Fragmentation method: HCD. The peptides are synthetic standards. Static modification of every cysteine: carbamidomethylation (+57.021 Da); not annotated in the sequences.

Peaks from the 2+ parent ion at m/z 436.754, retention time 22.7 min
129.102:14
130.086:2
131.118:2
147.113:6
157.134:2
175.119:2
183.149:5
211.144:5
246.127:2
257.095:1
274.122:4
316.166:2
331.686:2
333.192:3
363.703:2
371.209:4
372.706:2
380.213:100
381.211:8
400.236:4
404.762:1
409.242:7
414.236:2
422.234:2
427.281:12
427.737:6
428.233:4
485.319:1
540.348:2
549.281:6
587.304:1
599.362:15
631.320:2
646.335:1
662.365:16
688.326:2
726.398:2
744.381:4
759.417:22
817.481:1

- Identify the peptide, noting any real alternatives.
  {"IPLMRDK": 0.90}

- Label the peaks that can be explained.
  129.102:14 [y1-18]
130.086:2 [y1-17]
131.118:2 [none]
147.113:6 [y1]
157.134:2 [none]
175.119:2 [none]
183.149:5 [a2]
211.144:5 [b2]
246.127:2 [none]
257.095:1 [none]
274.122:4 [none]
316.166:2 [none]
331.686:2 [y5(2+)]
333.192:3 [none]
363.703:2 [b6(2+)]
371.209:4 [y6-18(2+)]
372.706:2 [none]
380.213:100 [y6(2+)]
381.211:8 [none]
400.236:4 [none]
404.762:1 [none]
409.242:7 [none]
414.236:2 [none]
422.234:2 [none]
427.281:12 [none]
427.737:6 [none]
428.233:4 [none]
485.319:1 [none]
540.348:2 [none]
549.281:6 [y4]
587.304:1 [none]
599.362:15 [none]
631.320:2 [none]
646.335:1 [none]
662.365:16 [y5]
688.326:2 [none]
726.398:2 [b6]
744.381:4 [none]
759.417:22 [y6]
817.481:1 [none]